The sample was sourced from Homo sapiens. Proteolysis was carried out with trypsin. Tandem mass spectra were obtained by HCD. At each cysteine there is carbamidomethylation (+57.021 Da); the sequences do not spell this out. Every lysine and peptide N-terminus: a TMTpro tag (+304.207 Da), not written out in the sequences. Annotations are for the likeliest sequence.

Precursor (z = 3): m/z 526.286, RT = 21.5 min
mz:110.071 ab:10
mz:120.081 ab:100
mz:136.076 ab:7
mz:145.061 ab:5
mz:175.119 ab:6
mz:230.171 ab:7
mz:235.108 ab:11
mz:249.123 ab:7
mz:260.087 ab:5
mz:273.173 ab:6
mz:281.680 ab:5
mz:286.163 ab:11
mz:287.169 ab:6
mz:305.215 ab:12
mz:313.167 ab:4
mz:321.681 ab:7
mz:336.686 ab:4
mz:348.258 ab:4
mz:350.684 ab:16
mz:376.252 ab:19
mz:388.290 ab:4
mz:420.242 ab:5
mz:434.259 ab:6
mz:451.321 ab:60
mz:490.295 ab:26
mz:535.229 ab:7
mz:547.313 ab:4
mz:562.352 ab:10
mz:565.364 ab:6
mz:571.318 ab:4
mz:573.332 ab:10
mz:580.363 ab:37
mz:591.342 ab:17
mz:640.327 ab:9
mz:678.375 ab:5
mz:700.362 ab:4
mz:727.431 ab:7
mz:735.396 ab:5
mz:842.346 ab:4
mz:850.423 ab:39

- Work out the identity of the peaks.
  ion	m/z
y1 +K	451.32
y2 +E	580.36
y3 +F	727.43
b1 +A	376.25
b2 +N	490.30
b3 +T	591.34
b4 +S	678.38
b5 +G	735.40
b6 +D	850.42
y2-H2O	562.35
y2-H2O 2+	281.68
b3-H2O	573.33
a1	348.26
int(SG)	145.06
int(SGD)	260.09
imm F	120.08
cleaved tag	305.22

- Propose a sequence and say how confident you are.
  ANTSGDFEK - very high, 99%

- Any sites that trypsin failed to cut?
  Missed cleavages: none.

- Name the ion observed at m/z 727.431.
  The ion observed at m/z 727.431 is y3. It represents the last 3 residues (FEK), charge 1+.

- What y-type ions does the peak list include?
  y1, y2 and y3.